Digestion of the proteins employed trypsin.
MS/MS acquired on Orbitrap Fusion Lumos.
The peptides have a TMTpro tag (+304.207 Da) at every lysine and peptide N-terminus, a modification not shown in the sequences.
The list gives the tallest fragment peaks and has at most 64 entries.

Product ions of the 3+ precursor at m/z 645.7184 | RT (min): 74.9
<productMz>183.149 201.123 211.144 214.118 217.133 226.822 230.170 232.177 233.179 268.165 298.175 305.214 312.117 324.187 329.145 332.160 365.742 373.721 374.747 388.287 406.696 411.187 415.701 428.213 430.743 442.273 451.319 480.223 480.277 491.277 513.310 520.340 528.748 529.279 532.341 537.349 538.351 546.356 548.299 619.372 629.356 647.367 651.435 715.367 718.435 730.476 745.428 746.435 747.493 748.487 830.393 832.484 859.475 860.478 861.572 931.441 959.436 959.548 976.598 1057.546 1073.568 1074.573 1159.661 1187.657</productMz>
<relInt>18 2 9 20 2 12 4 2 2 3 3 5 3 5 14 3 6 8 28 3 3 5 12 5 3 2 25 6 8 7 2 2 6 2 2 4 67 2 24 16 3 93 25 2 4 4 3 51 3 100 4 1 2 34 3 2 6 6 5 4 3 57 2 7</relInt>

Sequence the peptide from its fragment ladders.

Precursor neutral mass is 1934.133 Da (m/z 645.7184, charge state 3+).

y ladder as read from the C-terminus, with water plus a proton (19.018) as the base:
y1 451.319: +432.301 = K(+304.21)
y2 538.351: +87.032 = S
y3 651.435: +113.084 = L/I
y4 748.487: +97.052 = P
y5 861.572: +113.085 = L/I
y6 976.598: +115.026 = D
The whole peptide (MH+) lies 958.54 above the last y ion, matching a gap that this step does not resolve

From the N-terminus, the b series, with one proton (1.007) as its origin:
b 491.277: +490.270 = a gap that may be W, or A + D, or E + G, after taking off the terminal +304.21 (this step gives no order)
b 548.299: +57.022 = G
b 647.367: +99.068 = V
b 746.435: +99.068 = V
b 860.478: +114.043 = N
b 959.548: +99.070 = V
b 1074.573: +115.025 = D
b 1187.657: +113.084 = L/I

What the steps support is [490.270]GVVNVDLPLSK; they leave the rest open. Read L as L or I.

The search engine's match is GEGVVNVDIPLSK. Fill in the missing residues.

490.270: [TMTpro]-GE, 490.271 by calculation
The peptide's calculated mass is 1934.133 Da.

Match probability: 0.99
Assignments: 183.149 internal IP-CO, 201.123 internal LS, 211.144 internal IP, 214.118 internal VN, 298.175 internal PLS, 305.214 intact tag, 329.145 internal NVD, 365.742 y4-H2O 2+, 374.747 y4 2+, 428.213 internal VNVD, 451.319 y1, 491.277 b2, 520.340 y2-H2O, 538.351 y2, 548.299 b3, 619.372 a4, 629.356 b4-H2O, 647.367 b4, 651.435 y3, 730.476 y4-H2O, 746.435 b5, 748.487 y4, 832.484 a6, 860.478 b6, 861.572 y5, 959.548 b7, 976.598 y6, 1057.546 b8-NH3, 1074.573 b8, 1159.661 a9, 1187.657 b9